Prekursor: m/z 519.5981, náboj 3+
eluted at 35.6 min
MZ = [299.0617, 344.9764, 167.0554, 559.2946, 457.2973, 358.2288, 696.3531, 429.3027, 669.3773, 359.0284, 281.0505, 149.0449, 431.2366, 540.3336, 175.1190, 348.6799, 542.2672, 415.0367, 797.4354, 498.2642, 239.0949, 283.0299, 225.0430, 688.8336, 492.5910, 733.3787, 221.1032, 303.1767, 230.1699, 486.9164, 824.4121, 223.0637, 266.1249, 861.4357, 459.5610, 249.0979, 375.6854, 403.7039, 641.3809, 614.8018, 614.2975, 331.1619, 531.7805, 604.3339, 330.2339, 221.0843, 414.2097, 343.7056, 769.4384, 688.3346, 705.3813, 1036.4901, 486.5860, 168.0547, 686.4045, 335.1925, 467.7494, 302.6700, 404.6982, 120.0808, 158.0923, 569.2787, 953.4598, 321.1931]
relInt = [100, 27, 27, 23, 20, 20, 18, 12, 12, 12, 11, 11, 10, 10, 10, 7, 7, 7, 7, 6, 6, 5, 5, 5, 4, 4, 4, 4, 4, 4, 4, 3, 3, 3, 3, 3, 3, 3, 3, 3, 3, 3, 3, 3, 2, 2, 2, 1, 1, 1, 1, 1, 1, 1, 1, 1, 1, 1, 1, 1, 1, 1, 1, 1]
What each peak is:
  158.09 y1-NH3
  175.12 y1
  230.17 tag ion
  303.18 y2
  330.23 a1
  348.68 y5++
  358.23 b1
  414.21 y3-NH3
  429.30 a2
  431.24 y3
  457.30 b2
  498.26 p-CH4SO+++
  540.33 b3-CH4SO
  542.27 y4-NH3
  559.29 y4
  604.33 b3
  669.38 b4-CH4SO
  696.35 y5
  705.38 a4
  733.38 b4
  797.44 b5-CH4SO
  824.41 y6
  861.44 b5
  953.46 y7
  1036.49 y8-CH4SO
Sequence: (+229.16)-QVM(+15.99)EQHQQQR - near certain, 99%
Chemical formula: C60[13C]4H106N21[15N]O21S | Explained intensity: 41% | Bonds covered: 9 of 9 | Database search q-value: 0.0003 | Source protein: Ena/VASP-like protein (EVL, Q9UI08) | Position in protein: 140-149 | Observed mass: 1555.772 Da | Order not shown by the fragments: none

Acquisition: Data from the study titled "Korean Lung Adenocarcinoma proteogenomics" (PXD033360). Species of origin: Homo sapiens. Sample conditions: material: lung tissue; clinical group: never-smoker lung adenocarcinoma without EGFR or ALK alteration; extract: tryptic peptides, high-pH reversed-phase fraction, global proteome; fraction: 12. The peptides result from digestion with trypsin. Note that the data were acquired on Q Exactive with HCD fragmentation.